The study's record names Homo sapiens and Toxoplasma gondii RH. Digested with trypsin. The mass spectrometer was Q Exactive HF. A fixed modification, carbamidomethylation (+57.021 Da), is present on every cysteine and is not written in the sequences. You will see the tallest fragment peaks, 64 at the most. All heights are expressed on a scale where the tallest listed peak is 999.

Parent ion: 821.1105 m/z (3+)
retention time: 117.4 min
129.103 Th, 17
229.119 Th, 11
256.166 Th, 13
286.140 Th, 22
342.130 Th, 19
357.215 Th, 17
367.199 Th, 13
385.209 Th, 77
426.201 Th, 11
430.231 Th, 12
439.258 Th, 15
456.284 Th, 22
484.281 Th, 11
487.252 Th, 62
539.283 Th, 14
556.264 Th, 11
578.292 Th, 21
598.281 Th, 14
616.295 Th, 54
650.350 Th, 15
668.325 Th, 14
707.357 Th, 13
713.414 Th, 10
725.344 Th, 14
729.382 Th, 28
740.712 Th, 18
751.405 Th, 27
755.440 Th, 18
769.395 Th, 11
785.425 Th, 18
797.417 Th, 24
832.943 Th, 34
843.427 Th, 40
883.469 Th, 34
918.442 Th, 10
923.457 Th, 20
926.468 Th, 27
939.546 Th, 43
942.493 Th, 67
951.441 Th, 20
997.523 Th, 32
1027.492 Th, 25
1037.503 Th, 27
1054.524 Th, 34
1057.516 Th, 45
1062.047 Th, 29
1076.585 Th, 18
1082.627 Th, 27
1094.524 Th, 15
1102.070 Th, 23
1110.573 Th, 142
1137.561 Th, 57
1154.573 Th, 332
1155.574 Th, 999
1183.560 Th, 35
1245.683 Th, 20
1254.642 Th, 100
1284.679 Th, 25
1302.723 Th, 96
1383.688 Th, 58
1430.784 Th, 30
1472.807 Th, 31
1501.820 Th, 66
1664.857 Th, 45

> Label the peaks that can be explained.
* 129.103 = y1-H2O
* 342.130 = internal PED
* 357.215 = y6 2+
* 556.264 = internal PEDLT
* 713.414 = y6
* 740.712 = y20 3+
* 751.405 = y14 2+
* 832.943 = y15 2+
* 883.469 = y16 2+
* 942.493 = b8-H2O
* 997.523 = y18 2+
* 1062.047 = y19 2+
* 1082.627 = y10
* 1102.070 = y20-NH3 2+
* 1110.573 = y20 2+
* 1245.683 = y11
* 1302.723 = y12
* 1430.784 = y13
* 1501.820 = y14

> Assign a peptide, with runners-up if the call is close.
#1 IKPEDLTYAQGYGGVRPQLIDK (confidence 0.99)